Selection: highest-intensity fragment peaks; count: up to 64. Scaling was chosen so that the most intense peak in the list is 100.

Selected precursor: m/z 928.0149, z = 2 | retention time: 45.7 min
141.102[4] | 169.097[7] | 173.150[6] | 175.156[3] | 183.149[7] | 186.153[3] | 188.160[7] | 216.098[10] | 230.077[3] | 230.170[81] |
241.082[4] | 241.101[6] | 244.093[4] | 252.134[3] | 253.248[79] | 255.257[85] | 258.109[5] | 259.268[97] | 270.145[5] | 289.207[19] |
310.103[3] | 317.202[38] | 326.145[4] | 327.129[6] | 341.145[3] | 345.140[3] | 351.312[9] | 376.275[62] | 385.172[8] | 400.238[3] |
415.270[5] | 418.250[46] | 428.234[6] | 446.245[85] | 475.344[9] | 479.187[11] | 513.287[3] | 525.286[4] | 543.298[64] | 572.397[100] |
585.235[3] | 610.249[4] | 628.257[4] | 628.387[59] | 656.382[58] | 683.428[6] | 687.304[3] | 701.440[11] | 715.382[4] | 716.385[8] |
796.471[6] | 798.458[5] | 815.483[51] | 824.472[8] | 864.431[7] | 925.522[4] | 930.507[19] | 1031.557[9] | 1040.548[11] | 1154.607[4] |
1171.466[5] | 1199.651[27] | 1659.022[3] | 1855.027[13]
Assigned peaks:
y3 572.397
b2 446.245
intact tag 230.170
b3 543.298
y1 376.275
a4 628.387
b4 656.382
y5 815.483
a2 418.250
b1 317.202
y9 1199.651
y6 930.507
a1 289.207
precursor 1855.027
b8 1040.548
y4 701.440
int NE-CO 216.098
y2 475.344
y7 1031.557
b6 824.472
int PATN[Deamidated] 385.172
int PA 169.097
b2-H2O 428.234
y4-H2O 683.428
a6 796.471
int PAT 270.145
y5-NH3 798.458
int PA-CO 141.102
b7 925.522
int PATN[Deamidated]NE 628.257
b3-H2O 525.286
int NE 244.093
int PAT-H2O 252.134
int NEP 341.145
int N[Deamidated]N 230.077
Candidates, best first: {"[TMT6plex]-SEPIPATN[Deamidated]NEPVK[TMT6plex]": "99%"}
PTMs: a TMT 6/10/11-plex tag on the N-terminus, deamidation on N8 and a TMT 6/10/11-plex tag on K13
Molecular formula: C76[13C]8H137N17[15N]2O27
Monoisotopic mass: 1854.0140 Da
Error: +0.7 ppm
Cleavages seen: 11 of 12
Order taken from the database: P5-A6

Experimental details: Derived from Lathyrus oleraceus subsp. oleraceus. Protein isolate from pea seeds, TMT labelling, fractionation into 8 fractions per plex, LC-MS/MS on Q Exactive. Sample conditions: material: seed protein isolate. The proteins were cleaved with trypsin. MS used: Q Exactive.